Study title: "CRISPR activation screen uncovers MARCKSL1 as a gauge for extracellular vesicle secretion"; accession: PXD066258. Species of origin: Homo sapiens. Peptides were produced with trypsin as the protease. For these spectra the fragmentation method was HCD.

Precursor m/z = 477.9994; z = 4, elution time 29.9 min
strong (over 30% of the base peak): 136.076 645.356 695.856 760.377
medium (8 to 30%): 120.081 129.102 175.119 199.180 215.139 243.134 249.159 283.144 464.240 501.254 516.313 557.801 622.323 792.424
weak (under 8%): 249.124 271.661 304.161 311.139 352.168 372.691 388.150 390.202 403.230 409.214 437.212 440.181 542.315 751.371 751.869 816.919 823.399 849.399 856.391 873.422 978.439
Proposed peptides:
1) YLIEFELKESDNPRR (99%)
PTMs: none | Error: -2.9 ppm | Backbone bonds with an ion: 10 of 14 | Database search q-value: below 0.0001 | Protein's organism: Homo sapiens | Order not fixed by the main ion series: Y1-L2, S10-D11, N12-R14
Assigned peaks: 120.081 is imm. F; 136.076 is imm. Y; 175.119 is y1; 215.139 is IE-CO internal; 243.134 is IE internal; 249.159 is a2; 271.661 is y4²⁺; 372.691 is y6²⁺; 390.202 is IEF internal; 437.212 is y7²⁺; 464.240 is y11³⁺; 501.254 is y8²⁺; 542.315 is y4; 557.801 is y9²⁺; 622.323 is y10²⁺; 695.856 is y11²⁺; 751.371 is y12-H2O²⁺; 751.869 is y12-NH3²⁺; 760.377 is y12²⁺; 816.919 is y13²⁺; 856.391 is y7-NH3; 873.422 is y7